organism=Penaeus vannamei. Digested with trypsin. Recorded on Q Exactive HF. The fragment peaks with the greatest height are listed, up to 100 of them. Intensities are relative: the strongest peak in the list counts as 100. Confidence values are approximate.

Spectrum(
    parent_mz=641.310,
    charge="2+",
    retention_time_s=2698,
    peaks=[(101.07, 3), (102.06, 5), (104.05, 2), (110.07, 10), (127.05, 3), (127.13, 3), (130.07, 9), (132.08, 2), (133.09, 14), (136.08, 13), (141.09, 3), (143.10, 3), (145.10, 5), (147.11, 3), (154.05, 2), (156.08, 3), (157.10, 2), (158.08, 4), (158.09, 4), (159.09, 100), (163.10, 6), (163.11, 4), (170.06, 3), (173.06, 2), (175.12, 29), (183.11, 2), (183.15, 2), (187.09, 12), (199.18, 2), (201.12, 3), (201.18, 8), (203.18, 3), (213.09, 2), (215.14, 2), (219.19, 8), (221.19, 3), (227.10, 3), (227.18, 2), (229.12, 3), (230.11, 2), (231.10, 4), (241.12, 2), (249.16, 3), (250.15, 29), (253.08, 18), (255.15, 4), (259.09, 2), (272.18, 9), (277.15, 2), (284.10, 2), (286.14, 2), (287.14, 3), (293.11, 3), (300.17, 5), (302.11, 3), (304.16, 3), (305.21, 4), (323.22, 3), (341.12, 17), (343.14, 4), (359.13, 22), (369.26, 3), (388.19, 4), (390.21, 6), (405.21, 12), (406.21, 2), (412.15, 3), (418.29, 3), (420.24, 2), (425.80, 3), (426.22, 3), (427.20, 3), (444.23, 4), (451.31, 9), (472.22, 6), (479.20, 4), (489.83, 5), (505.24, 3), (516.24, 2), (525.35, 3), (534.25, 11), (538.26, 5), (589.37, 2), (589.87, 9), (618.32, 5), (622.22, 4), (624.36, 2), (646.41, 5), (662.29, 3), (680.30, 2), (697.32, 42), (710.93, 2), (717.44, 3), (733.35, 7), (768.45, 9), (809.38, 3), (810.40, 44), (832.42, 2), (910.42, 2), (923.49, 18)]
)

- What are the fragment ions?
  y1 +R 175.12, y2 +E 304.16, y3 +T 405.21, y4 +E 534.25, y5 +Y 697.32, y6 +L 810.40, y7 +L 923.49, b2 +GD 173.06, b3 +W 359.13, b4 +L 472.22, y1-NH3 158.09, y2-NH3 287.14, y4-H2O 516.24, y5-NH3 680.30, b3-H2O 341.12, a4 444.23, internal LL-CO 199.18, internal ET-H2O 213.09, internal LL 227.18, internal ET 231.10, internal LY-CO 249.16, internal WL-CO 272.18, internal LY 277.15, internal YE 293.11, internal WL 300.17, internal DW 302.11, imm. E 102.06, imm. Y 136.08, imm. W 159.09

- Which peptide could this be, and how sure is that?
  GDWLLYETER [99%]

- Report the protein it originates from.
  Dipeptidyl peptidase 1 (B8XGG3), residues 33 to 42; number of other genes with the same peptide: 1.

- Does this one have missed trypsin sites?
  No.

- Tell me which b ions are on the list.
  b2, b3 and b4.